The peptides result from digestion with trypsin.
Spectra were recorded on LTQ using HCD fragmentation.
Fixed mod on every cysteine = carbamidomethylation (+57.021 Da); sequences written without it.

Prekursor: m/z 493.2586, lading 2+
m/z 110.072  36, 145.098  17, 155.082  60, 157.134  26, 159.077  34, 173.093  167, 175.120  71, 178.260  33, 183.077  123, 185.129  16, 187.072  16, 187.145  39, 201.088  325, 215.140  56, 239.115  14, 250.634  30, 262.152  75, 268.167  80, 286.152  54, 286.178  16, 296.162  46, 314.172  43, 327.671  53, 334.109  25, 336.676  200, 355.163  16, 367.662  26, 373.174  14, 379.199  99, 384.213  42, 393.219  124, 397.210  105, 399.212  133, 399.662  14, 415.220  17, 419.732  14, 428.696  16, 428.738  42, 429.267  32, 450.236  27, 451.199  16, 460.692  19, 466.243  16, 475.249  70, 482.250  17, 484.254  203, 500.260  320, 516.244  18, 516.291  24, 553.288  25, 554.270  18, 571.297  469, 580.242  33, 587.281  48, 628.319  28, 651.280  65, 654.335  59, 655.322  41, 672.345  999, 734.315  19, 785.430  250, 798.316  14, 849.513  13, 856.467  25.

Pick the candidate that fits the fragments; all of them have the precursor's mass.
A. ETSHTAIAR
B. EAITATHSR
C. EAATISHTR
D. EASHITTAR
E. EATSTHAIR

Answer: B
The b and y ion matches total 3 for A, 16 for B, 9 for C, 6 for D and 6 for E.

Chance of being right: 99%
Ion assignments: [(175.120, "y1"), (262.152, "y2"), (399.212, "y3"), (500.260, "y4"), (250.634, "y4^2+"), (571.297, "y5"), (286.152, "y5^2+"), (672.345, "y6"), (336.676, "y6^2+"), (785.430, "y7"), (393.219, "y7^2+"), (856.467, "y8"), (428.738, "y8^2+"), (201.088, "b2"), (314.172, "b3"), (415.220, "b4"), (482.250, "y4-H2O"), (553.288, "y5-H2O"), (554.270, "y5-NH3"), (654.335, "y6-H2O"), (655.322, "y6-NH3"), (327.671, "y6-H2O^2+"), (384.213, "y7-H2O^2+"), (419.732, "y8-H2O^2+"), (183.077, "b2-H2O"), (296.162, "b3-H2O"), (397.210, "b4-H2O"), (173.093, "a2"), (286.178, "a3"), (484.254, "precursor-H2O^2+"), (157.134, "internal AI-CO"), (185.129, "internal AI"), (187.145, "internal IT-CO"), (215.140, "internal IT"), (239.115, "internal TH"), (110.072, "H immonium")]
Likely interfering peptide: DAM[+15.9949]AEEM[+15.9949]R/2 at m/z 492.69, with b2 187.072, b3 334.109, y3 451.199, y4 580.242, y5 651.280, y6 798.316